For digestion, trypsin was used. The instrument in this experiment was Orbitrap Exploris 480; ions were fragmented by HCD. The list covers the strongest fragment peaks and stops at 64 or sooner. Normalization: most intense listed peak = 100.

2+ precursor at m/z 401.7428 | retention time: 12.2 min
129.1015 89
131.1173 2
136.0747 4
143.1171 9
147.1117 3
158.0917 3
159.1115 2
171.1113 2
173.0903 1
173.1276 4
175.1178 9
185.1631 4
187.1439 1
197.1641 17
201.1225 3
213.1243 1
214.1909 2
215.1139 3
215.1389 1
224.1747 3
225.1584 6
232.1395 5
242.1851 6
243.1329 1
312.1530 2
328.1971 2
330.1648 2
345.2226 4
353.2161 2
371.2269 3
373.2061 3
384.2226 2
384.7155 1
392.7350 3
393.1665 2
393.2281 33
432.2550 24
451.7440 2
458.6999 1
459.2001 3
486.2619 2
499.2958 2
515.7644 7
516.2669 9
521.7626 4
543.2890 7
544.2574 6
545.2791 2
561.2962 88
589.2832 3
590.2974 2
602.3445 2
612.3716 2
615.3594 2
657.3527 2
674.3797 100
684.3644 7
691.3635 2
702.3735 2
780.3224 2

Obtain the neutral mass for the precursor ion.
That works out to 801.471 Da: (m/z − 1.00728) × 2.

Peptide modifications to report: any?
No reportable modification.

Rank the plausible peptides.
  KLESLGR [0.99]

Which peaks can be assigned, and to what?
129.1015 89 none
131.1173 2 none
136.0747 4 none
143.1171 9 int LG-CO
147.1117 3 none
158.0917 3 y1-NH3
159.1115 2 none
171.1113 2 int LG
173.0903 1 none
173.1276 4 int SL-CO
175.1178 9 y1
185.1631 4 none
187.1439 1 none
197.1641 17 none
201.1225 3 int SL
213.1243 1 none
214.1909 2 a2
215.1139 3 y2-NH3
215.1389 1 int LE-CO
224.1747 3 b2-H2O
225.1584 6 b2-NH3
232.1395 5 y2
242.1851 6 b2
243.1329 1 int LE
312.1530 2 int LES-H2O
328.1971 2 y3-NH3
330.1648 2 int LES
345.2226 4 y3
353.2161 2 b3-H2O
371.2269 3 b3
373.2061 3 none
384.2226 2 none
384.7155 1 none
392.7350 3 parent-H2O++
393.1665 2 none
393.2281 33 parent-NH3++
432.2550 24 y4
451.7440 2 none
458.6999 1 none
459.2001 3 none
486.2619 2 none
499.2958 2 none
515.7644 7 none
516.2669 9 none
521.7626 4 none
543.2890 7 y5-H2O
544.2574 6 none
545.2791 2 none
561.2962 88 y5
589.2832 3 none
590.2974 2 none
602.3445 2 none
612.3716 2 none
615.3594 2 none
657.3527 2 y6-NH3
674.3797 100 y6
684.3644 7 none
691.3635 2 none
702.3735 2 none
780.3224 2 none